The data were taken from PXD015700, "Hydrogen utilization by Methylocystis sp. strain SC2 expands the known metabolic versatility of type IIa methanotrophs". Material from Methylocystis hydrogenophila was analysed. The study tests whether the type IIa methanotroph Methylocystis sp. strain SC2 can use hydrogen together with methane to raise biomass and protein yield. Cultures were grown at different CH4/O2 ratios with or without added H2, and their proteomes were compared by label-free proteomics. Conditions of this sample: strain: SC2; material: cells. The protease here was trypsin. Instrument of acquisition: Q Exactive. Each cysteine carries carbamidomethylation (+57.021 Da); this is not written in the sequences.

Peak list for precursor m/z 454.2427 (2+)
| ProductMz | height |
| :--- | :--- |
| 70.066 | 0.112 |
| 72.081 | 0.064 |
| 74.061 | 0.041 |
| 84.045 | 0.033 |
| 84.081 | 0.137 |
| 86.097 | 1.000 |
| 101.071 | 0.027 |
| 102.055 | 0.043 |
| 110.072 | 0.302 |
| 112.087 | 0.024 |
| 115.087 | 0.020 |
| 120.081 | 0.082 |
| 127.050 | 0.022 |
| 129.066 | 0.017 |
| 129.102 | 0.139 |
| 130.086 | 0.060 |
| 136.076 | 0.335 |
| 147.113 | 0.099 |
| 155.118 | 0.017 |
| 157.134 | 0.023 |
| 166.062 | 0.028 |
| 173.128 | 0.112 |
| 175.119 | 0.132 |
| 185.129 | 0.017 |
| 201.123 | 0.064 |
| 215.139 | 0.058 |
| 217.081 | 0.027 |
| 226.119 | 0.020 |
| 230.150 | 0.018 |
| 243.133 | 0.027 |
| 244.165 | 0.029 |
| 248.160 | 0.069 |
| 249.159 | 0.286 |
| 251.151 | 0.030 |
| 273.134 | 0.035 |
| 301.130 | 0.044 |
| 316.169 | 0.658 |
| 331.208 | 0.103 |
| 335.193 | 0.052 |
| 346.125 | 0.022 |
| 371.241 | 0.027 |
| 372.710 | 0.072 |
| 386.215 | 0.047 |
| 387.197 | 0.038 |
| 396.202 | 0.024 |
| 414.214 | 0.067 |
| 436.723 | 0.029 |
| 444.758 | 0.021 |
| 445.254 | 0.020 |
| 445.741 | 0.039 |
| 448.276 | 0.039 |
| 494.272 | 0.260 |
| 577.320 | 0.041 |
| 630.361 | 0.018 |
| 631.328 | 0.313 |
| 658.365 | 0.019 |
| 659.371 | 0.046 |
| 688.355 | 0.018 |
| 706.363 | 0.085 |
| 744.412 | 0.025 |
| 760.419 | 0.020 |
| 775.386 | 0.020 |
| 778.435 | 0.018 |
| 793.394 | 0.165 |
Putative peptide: YIHYGVR
Confidence in the match: probable
Competing matches: LSEELSTK isolated at M+1 - unlikely
Elemental formula: C43H62N12O10; Error: -0.4 ppm; Cleavages seen: 5 of 6; Neutral mass: 906.471 Da
Peaks accounted for under the best match: 72.081 is imm(V) | 86.097 is imm(L/I) | 110.072 is imm(H) | 112.087 is imm(R-NH3) | 136.076 is imm(Y) | 175.119 is y1 | 249.159 is a2 | 251.151 is internal IH | 273.134 is internal HY-CO | 301.130 is internal HY | 316.169 is y5^2+ | 331.208 is y3 | 372.710 is y6^2+ | 386.215 is a3 | 396.202 is b3-H2O | 414.214 is b3 | 494.272 is y4 | 631.328 is y5 | 744.412 is y6